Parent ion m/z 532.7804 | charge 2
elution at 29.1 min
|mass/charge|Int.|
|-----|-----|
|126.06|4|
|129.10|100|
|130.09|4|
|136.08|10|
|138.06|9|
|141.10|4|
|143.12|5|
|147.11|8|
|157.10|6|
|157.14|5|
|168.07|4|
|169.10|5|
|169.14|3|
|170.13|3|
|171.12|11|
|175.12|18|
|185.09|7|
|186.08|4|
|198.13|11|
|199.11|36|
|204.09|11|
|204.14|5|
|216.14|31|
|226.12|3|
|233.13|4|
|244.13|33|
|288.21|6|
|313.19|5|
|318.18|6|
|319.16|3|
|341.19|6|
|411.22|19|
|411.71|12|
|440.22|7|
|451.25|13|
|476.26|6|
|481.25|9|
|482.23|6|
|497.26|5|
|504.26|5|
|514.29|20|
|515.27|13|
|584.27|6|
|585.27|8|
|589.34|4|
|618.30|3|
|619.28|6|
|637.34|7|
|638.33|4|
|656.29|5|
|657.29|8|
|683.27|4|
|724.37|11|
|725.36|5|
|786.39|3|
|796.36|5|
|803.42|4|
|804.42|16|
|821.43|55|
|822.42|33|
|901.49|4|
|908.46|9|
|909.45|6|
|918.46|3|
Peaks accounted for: 147.11 = y1 | 204.14 = y2 | 318.18 = y3 | 481.25 = y4 | 637.34 = y6 | 724.37 = y7 | 821.43 = y8 | 411.22 = y8(2+) | 908.46 = y9 | 157.10 = b1 | 244.13 = b2 | 341.19 = b3 | 130.09 = y1-17 | 803.42 = y8-18 | 226.12 = b2-18 | 129.10 = a1 | 216.14 = a2 | 313.19 = a3 | 185.09 = int. SP | 136.08 = immonium Y
Candidates: {"(+57.02)-VSPSGVYNGK": "good, 85%"}
Modifications: carbamidomethylation on the N-terminus; Chemical formula: C46H73N13O16; Matched intensity: 49%; Backbone bonds with an ion: 8 of 9; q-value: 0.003; Species: Leuconostoc gelidum

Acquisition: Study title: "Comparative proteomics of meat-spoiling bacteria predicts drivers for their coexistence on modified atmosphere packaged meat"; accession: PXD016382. The enzyme used for digestion was trypsin. Peptides were fragmented with HCD and the spectra were recorded on Q Exactive HF-X.